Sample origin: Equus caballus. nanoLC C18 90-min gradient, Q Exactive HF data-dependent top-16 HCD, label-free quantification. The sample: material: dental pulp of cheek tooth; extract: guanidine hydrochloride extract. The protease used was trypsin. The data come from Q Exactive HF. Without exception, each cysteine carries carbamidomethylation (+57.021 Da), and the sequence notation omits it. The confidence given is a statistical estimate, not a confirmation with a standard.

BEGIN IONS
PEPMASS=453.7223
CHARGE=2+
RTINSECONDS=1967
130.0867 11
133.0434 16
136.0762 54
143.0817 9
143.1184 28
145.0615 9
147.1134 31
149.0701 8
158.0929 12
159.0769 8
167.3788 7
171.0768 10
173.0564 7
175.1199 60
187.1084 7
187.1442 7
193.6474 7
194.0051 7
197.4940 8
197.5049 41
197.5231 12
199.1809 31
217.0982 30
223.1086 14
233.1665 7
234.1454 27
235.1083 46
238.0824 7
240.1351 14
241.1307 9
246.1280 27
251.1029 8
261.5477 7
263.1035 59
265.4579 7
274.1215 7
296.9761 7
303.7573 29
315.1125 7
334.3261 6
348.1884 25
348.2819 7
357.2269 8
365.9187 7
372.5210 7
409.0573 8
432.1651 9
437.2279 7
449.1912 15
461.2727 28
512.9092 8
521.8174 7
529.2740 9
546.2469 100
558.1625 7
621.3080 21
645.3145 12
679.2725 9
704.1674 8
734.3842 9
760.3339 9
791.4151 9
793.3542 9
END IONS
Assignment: LCGDISNK (fairly high)
Modified residues: only the fixed ones; Elemental formula: C36H63N11O14S; Precursor mass error: +2.6 ppm; Matched intensity: 16%; Source protein: Protein-lysine N-methyltransferase SMYD4 (SMYD4, F6YNP6); Taxon: Equus caballus; Precursor neutral mass: 905.430 Da
Fragment matches: y1-NH3 130.0867, immonium C(cam) 133.0434, y1 147.1134, a2 246.1280, b2 274.1215, y3 348.1884, y4 461.2727, b7 760.3339, y7 793.3542